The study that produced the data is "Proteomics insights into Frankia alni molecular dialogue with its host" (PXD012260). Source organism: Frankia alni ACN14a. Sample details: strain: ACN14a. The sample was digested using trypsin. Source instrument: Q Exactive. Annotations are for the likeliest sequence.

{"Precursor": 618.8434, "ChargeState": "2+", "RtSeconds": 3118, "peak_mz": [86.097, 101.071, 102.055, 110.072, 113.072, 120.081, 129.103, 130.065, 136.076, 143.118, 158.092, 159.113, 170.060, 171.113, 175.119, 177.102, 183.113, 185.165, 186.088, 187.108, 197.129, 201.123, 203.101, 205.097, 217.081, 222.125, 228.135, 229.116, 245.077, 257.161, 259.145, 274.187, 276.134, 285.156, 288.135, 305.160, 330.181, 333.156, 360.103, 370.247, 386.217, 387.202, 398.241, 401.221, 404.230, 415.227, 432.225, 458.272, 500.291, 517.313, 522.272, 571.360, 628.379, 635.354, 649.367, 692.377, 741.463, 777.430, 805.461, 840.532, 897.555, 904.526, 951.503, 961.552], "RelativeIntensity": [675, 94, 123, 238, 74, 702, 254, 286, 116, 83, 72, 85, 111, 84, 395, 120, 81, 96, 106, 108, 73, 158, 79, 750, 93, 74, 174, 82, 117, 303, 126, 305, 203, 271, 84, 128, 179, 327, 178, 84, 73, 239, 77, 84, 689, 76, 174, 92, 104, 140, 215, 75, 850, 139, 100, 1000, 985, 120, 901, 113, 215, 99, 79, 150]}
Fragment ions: y1 +R = 175.119, y2 +V = 274.187, y4 +TM[Oxidation] = 522.272, y5 +L = 635.354, y6 +G = 692.377, y7 +L = 805.461, y8 +V = 904.526, y9 +G = 961.552, b2 +FG = 205.097, b3 +A = 276.134, b4 +G = 333.156, b5 +V = 432.225, y1-NH3 = 158.092, y2-NH3 = 257.161, y4-CH4SO = 458.272, y5-CH4SO = 571.360, y6-CH4SO = 628.379, y7-CH4SO = 741.463, y8-CH4SO = 840.532, y9-CH4SO = 897.555, a2 = 177.102, a4 = 305.160, a5 = 404.230, LG-CO internal = 143.118, LG internal = 171.113, GAG internal = 186.088, AGV internal = 228.135, GAGV internal = 285.156, imm L/I = 86.097, imm F = 120.081
Peptide: FGAGVLGLTM[Oxidation]VR - 99%
Calculated monoisotopic mass: 1235.6696 Da
Bonds covered: 9 of 11
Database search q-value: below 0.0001
Protein match: Clp R domain-containing protein (FRAAL0118, Q0RUE2)
Observed mass: 1235.672 Da
Residues whose order the peaks leave open: F1-G2, T9-M10